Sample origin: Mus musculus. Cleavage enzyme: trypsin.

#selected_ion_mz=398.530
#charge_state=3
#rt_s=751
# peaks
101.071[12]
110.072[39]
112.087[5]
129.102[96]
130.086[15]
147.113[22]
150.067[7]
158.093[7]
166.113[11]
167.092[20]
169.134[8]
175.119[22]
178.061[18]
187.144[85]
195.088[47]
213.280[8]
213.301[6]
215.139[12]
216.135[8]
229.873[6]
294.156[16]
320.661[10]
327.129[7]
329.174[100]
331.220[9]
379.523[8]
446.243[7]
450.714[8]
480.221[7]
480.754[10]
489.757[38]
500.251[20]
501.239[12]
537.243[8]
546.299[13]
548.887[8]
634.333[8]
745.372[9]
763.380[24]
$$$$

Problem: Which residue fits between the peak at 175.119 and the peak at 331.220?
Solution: The gap is 156.101, which matches arginine (R), residue mass 156.101.

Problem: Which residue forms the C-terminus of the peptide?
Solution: Arginine, written R.

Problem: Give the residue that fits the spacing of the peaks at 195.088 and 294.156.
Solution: The spacing comes out at 99.068. That corresponds to valine (V), residue mass 99.068.

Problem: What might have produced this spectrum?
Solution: GHVQDPNDRR
Probability: 99%

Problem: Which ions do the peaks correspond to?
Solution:
y1 +R: 175.119
y2 +R: 331.220
y2^2: 166.113
y3 +D: 446.243
y5^2 +PN: 329.174
y7^2 +QD: 450.714
y8^2 +V: 500.251
y9^3 +H: 379.523
b2 +GH: 195.088
b3 +V: 294.156
b5 +QD: 537.243
y1-17: 158.093
y5-17^2: 320.661
a2: 167.092
internal-DPN: 327.129
internal-HVQD: 480.221
imm(Q): 101.071
imm(H): 110.072
imm(R-17): 112.087